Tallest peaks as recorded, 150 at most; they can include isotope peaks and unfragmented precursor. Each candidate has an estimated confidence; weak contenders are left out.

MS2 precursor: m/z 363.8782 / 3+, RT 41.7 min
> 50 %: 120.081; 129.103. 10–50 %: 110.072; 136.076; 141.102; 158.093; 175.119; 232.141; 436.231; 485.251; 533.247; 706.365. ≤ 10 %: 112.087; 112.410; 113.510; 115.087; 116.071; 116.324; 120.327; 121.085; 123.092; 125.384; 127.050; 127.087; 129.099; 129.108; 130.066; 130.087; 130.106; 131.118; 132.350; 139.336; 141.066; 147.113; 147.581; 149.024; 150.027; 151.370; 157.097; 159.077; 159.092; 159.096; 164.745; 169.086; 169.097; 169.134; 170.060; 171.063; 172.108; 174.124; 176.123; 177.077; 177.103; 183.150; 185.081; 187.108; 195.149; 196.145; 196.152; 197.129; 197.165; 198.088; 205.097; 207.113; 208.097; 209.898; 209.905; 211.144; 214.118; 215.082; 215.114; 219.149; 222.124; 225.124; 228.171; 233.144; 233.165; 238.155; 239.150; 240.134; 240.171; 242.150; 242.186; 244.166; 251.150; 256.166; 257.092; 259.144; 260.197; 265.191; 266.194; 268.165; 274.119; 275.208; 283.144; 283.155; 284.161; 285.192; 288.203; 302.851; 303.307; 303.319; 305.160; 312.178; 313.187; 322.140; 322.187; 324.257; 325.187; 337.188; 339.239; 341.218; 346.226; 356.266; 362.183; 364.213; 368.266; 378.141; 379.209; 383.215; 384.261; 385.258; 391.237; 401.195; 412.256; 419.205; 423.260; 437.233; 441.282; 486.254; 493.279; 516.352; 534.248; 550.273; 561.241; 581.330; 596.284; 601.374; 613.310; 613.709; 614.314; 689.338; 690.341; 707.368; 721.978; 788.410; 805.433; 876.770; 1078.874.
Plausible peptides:
1. [Carbamidomethyl]-VKVGVNGFGR - 75%
2. VK[Carbamidomethyl]VGVNGFGR - 10%
Neutral mass: 1088.613 Da
Explained peaks (first sequence):
112.087 → immonium R-NH3
120.081 → immonium F
121.085 → immonium F iso1
129.103 → a1+
157.097 → b1+
158.093 → y1-NH3+
159.096 → y1-NH3+ iso1
175.119 → y1+
176.123 → y1+ iso1
177.103 → int GF-CO
205.097 → int GF
214.118 → int VN
215.114 → y2-NH3+
228.171 → int KV
232.141 → y2+
233.144 → y2+ iso1
256.166 → int VGV
268.165 → b2-NH3+
285.192 → b2+
356.266 → a3+
362.183 → y3-NH3+
379.209 → y3+
384.261 → b3+
419.205 → y4-NH3+
436.231 → y4+
437.233 → y4+ iso1
441.282 → b4+
533.247 → y5-NH3+
534.248 → y5-NH3+ iso1
550.273 → y5+
689.338 → y7-NH3+
690.341 → y7-NH3+ iso1
706.365 → y7+
707.368 → y7+ iso1
788.410 → y8-NH3+
805.433 → y8+

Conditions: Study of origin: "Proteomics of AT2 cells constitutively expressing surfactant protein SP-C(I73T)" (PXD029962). The sample is from Mus musculus. The sample: strain: C57BL/6J; material: isolated lung alveolar type 2 cells; genotype: wild type (WT/CreERT). The proteins underwent trypsin digestion. Fragmentation by HCD; spectra measured on Q Exactive HF.